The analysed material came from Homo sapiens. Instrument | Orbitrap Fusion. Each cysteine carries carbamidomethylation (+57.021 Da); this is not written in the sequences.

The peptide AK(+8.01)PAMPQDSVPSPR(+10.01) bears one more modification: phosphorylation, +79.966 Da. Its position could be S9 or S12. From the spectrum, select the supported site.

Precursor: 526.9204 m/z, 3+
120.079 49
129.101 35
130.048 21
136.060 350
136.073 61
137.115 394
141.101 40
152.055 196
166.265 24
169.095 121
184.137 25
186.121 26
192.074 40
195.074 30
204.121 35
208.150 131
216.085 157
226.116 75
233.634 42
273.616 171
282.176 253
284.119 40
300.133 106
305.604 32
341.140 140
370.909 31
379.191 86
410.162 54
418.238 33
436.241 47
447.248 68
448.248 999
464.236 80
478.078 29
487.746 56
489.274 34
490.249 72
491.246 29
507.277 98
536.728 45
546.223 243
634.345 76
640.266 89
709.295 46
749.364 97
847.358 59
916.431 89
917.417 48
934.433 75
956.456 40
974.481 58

The site is S12, that is, AK(+8.01)PAMPQDSVPS(+79.97)PR(+10.01). Evidence: y4^2+ at 273.616, y4 at 546.223 and b9 at 934.433. Fits S12. Does not fit S9.

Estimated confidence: confident, 98%
Marked peaks: {"141.101": "internal PA-CO", "169.095": "internal PA", "208.150": "b2", "216.085": "y3-H2O^2+", "226.116": "internal PQ", "273.616": "y4^2+", "282.176": "y2", "300.133": "internal PAM", "341.140": "internal PQD", "436.241": "internal K(+8.01)PAM", "448.248": "y4-H3PO4", "487.746": "y9-H3PO4^2+", "490.249": "b5-NH3", "491.246": "b5-NH3 M+1", "507.277": "b5", "536.728": "y9^2+", "546.223": "y4", "634.345": "y6-H3PO4", "640.266": "internal PAMPQD", "749.364": "y7-H3PO4", "916.431": "b9-H2O", "917.417": "b9-NH3", "934.433": "b9", "974.481": "y9-H3PO4"}